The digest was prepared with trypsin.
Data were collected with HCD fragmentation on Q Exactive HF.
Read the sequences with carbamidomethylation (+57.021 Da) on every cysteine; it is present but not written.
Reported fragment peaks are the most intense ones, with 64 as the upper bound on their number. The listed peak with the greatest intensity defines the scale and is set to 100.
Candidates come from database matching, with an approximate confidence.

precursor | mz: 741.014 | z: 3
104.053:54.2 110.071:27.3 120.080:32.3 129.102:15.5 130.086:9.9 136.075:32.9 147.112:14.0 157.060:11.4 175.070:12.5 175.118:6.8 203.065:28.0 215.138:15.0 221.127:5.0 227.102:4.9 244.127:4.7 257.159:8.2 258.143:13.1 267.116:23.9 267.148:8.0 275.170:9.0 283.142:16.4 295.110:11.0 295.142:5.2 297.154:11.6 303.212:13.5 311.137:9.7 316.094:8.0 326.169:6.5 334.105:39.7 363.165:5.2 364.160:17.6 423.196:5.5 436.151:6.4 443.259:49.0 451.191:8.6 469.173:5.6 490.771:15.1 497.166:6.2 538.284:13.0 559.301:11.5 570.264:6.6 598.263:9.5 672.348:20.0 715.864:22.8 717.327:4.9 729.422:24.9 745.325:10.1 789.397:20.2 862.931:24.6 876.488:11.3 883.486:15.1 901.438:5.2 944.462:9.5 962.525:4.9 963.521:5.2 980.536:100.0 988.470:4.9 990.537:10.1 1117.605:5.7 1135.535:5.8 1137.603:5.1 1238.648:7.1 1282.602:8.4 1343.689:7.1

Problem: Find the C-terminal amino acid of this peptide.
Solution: K, that is, lysine.

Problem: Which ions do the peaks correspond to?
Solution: 104.053 [immonium M] | 110.071 [immonium H] | 120.080 [immonium F] | 129.102 [y1-18] | 130.086 [y1-17] | 136.075 [immonium Y] | 147.112 [y1] | 175.070 [a2] | 203.065 [b2] | 215.138 [LT internal] | 227.102 [PE internal] | 257.159 [y2-18] | 258.143 [y2-17] | 267.116 [MY-28 internal] | 267.148 [FF-28 internal] | 275.170 [y2] | 283.142 [YF-28 internal] | 295.110 [MY internal] | 295.142 [FF internal] | 297.154 [PAQ internal] | 311.137 [YF internal] | 316.094 [b3-18] | 334.105 [b3] | 364.160 [PEH internal] | 443.259 [y4] | 451.191 [SPEH internal] | 469.173 [a4] | 490.771 [y9^2] | 497.166 [b4] | 538.284 [PPLTE internal] | 559.301 [y10^2] | 672.348 [y12^2] | 715.864 [y13^2] | 789.397 [y14^2] | 862.931 [y15^2] | 883.486 [y8] | 944.462 [y16^2] | 962.525 [y9-18] | 963.521 [y9-18 13C] | 980.536 [y9] | 1343.689 [y12]

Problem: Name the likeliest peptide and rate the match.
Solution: SDMYFFSPEHPPLTEPAQK (secure, 99%)

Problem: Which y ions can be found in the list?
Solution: y1, y2, y4, y8, y9, y10, y12, y13, y14, y15 and y16.

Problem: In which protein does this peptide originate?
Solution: ATP-dependent Clp protease ATP-binding subunit CLPT1, chloroplastic (CLPT1, Q93WL3, Arabidopsis thaliana), residues 151 to 169; the same sequence is also encoded elsewhere (other genes: 2).

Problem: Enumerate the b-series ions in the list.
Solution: b2, b3 and b4.

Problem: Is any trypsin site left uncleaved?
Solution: No site was missed.